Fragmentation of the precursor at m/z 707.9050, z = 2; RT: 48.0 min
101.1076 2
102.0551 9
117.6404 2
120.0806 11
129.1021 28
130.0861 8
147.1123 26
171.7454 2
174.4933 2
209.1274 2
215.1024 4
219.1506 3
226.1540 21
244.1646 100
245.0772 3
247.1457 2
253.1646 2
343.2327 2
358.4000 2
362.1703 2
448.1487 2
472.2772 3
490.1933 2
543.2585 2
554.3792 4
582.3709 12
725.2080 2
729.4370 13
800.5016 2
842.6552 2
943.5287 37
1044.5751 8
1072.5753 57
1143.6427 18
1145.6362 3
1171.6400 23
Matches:
#1 LRGGVVFVDEVPK (0.99)
Modified residues: none | Elemental formula: C65H107N17O18 | Calculated mass: 1413.7980 Da | Precursor mass error: -1.8 ppm | Matched intensity: 93% | Backbone bonds with an ion: 6 of 12 | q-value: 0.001 | Observed mass: 1413.795 Da | Residues the ladder does not order: L1-V6, V8-D9
Peak identities: [(101.11, "imm(K)"), (102.06, "imm(E)"), (120.08, "imm(F)"), (129.10, "y1-H2O"), (130.09, "y1-NH3"), (147.11, "y1"), (215.10, "int. VD"), (226.15, "y2-H2O"), (244.16, "y2"), (245.08, "int. DE"), (253.16, "b2-NH3"), (343.23, "y3"), (362.17, "int. FVD"), (472.28, "y4"), (554.38, "a6"), (582.37, "b6"), (729.44, "b7"), (943.53, "b9"), (1044.58, "a10"), (1072.58, "b10"), (1143.64, "a11"), (1171.64, "b11")]

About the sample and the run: The digestion used trypsin. Instrument: Q Exactive (fragmentation by HCD).